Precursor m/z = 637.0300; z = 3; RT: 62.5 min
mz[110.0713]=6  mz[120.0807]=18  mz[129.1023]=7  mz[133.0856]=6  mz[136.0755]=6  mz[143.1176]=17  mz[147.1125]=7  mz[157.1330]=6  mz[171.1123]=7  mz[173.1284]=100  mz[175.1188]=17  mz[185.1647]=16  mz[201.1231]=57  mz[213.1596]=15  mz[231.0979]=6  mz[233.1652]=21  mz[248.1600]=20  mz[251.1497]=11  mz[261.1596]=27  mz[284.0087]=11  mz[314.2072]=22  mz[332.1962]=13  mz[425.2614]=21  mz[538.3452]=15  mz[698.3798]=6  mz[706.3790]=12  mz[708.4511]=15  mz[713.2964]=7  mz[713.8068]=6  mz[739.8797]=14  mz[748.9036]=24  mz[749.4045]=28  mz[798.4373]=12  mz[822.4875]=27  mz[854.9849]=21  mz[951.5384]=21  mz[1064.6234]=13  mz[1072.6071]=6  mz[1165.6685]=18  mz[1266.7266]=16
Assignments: 175.1188: y1, 425.2614: y3, 538.3452: y4, 708.4511: y6, 822.4875: y7, 951.5384: y8, 1064.6234: y9, 1165.6685: y10, 1266.7266: y11, 698.3798: y12^2, 748.9036: y13^2, 798.4373: y14^2, 854.9849: y15^2, 201.1231: b2, 314.2072: b3, 261.1596: y4-NH3^2, 173.1284: a2, 143.1176: internal GL-CO, 171.1123: internal GL, 185.1647: internal VL-CO, 213.1596: internal VL, 231.0979: internal TE, 251.1497: internal IH, 110.0713: imm(H), 749.4045: y13^2 M+1
Possible peptides: {"TVLVTETTLENGLIHLR": "99%"}
Matched intensity: 77%
Bonds covered: 13 of 16
Source protein: DNA polymerase subunit gamma-2 (POLG2, Q9UHN1)
Organism: Homo sapiens
Precursor neutral mass: 1908.068 Da
Stretches of unproven order: T1-V2, G12-L13, H15-L16

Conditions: Source species: Homo sapiens. The data were collected using HCD fragmentation.